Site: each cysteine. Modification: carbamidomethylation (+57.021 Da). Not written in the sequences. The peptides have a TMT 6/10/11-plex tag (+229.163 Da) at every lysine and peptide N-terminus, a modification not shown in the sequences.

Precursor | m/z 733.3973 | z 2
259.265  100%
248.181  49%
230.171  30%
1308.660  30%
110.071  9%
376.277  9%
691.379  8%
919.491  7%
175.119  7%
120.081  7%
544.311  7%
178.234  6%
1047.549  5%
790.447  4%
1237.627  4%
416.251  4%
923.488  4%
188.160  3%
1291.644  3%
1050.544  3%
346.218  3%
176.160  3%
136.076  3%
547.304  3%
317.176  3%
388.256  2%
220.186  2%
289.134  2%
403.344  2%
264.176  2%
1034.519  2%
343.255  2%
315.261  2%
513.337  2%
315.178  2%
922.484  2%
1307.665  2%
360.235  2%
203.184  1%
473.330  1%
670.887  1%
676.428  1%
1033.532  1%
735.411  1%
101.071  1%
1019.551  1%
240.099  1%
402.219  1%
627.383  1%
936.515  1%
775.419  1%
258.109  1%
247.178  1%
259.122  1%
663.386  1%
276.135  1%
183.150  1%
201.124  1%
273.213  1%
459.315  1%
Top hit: WQFVEQIMR (secure)
Modified residues: only the fixed ones; Calculated monoisotopic mass: 1464.7750 Da; Precursor mass error: +3.4 ppm; Bonds covered: 7 of 8; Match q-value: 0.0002; From protein: Histidine--tRNA ligase (hisS, O32039); Species: Bacillus subtilis; Measured neutral mass: 1464.780 Da; Residues the ladder does not order: I7-M8
Peak annotations:
101.071  immonium Q
120.081  immonium F
175.119  y1+
230.171  tag ion
289.134  y2-NH3+
388.256  a1+
402.219  y3-NH3+
416.251  b1+
544.311  b2+
547.304  y4+
663.386  a3+
691.379  b3+
775.419  y6+
790.447  b4+
919.491  b5+
922.484  y7+
1019.551  a6+
1047.549  b6+
1050.544  y8+

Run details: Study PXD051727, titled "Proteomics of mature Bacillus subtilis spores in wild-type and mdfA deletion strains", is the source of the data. The specimen is from Bacillus subtilis PY79. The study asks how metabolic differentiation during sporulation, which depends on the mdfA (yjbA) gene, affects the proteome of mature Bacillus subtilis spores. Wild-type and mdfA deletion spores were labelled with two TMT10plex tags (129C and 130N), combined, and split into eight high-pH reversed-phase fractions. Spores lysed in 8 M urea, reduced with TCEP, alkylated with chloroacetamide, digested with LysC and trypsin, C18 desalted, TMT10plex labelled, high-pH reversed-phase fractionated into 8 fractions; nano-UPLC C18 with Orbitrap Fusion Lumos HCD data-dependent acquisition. Recorded for this sample: strain: PY79; material: mature spores; extract: high pH reversed-phase peptide fraction; fraction: 8. The proteins underwent trypsin digestion.